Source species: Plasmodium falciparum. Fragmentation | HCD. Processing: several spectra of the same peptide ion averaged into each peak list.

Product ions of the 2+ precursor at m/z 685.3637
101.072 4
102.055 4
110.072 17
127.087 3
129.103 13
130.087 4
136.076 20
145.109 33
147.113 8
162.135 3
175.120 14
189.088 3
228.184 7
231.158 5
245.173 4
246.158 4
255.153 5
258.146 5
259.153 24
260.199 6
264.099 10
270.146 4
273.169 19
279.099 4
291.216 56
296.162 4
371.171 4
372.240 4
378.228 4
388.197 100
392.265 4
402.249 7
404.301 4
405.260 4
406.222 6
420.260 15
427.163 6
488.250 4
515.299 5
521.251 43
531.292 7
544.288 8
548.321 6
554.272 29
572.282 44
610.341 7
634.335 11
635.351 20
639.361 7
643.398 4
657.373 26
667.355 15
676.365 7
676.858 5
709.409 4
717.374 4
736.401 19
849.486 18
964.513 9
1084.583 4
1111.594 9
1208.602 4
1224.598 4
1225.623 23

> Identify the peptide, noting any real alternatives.
[iTRAQ4plex]-NFDLTSQEK[iTRAQ4plex]
Est. probability: 99%

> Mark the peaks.
291.216 -> y1, 420.260 -> y2, 548.321 -> y3, 635.351 -> y4, 736.401 -> y5, 849.486 -> y6, 964.513 -> y7, 259.153 -> b1, 406.222 -> b2, 521.251 -> b3, 634.335 -> b4, 402.249 -> y2-H2O, 531.292 -> y3-NH3, 717.374 -> b5-H2O, 231.158 -> a1, 378.228 -> a2, 676.365 -> precursor-H2O++, 676.858 -> precursor-NH3++, 189.088 -> TS internal, 101.072 -> Imm-Q, 102.055 -> Imm-E, 145.109 -> whole tag

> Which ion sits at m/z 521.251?
It is b3 at m/z 521.251: the first 3 residues (NFD), charge 1+.

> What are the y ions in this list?
y1, y2, y3, y4, y5, y6 and y7.

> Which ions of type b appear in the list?
b1, b2, b3 and b4.